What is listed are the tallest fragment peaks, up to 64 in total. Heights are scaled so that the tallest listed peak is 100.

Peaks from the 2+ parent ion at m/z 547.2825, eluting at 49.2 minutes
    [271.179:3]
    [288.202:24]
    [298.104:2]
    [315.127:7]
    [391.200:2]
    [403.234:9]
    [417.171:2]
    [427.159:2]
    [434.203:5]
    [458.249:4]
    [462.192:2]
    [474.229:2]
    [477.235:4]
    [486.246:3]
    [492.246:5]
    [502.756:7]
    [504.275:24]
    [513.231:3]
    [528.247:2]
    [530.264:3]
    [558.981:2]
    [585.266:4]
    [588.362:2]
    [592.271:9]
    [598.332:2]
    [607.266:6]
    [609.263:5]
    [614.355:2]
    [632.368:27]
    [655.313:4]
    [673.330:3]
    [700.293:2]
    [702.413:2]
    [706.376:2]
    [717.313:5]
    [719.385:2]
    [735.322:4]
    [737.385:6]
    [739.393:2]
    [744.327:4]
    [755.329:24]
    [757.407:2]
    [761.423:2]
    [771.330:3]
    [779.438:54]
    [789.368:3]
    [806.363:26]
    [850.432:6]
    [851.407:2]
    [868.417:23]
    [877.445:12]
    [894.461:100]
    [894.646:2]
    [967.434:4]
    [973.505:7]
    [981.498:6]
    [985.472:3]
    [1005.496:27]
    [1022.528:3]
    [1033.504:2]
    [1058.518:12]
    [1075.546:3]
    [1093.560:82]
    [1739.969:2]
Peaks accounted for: 288.202 [y2 +LR]; 403.234 [y3 +D]; 504.275 [y4 +T]; 632.368 [y5 +K]; 779.438 [y6 +F]; 894.461 [y7 +D]; 1022.528 [y8 +Q]; 315.127 [b3 +AQD]; 462.192 [b4 +F]; 806.363 [b7 +KTD]; 271.179 [y2-NH3]; 614.355 [y5-H2O]; 761.423 [y6-H2O]; 877.445 [y7-NH3]; 1005.496 [y8-NH3]; 502.756 [y8-H2O++]; 298.104 [b3-NH3]; 673.330 [b6-H2O]; 434.203 [a4]; 1093.560 [prec]; 492.246 [int. DFKT]
Candidate: AQDFKTDLR [firm, 99%]
PTMs: none
Calculated mass: 1092.5564 Da
Precursor error: -5.4 ppm
Share of listed intensity explained: 69%
Backbone bonds with an ion: 7 of 8
Precursor neutral mass: 1092.550 Da

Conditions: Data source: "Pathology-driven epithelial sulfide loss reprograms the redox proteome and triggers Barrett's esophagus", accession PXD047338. Sample origin: Homo sapiens. Conditions of this sample: material: esophageal biopsy. The proteins had been digested by trypsin. Recorded on timsTOF Pro 2.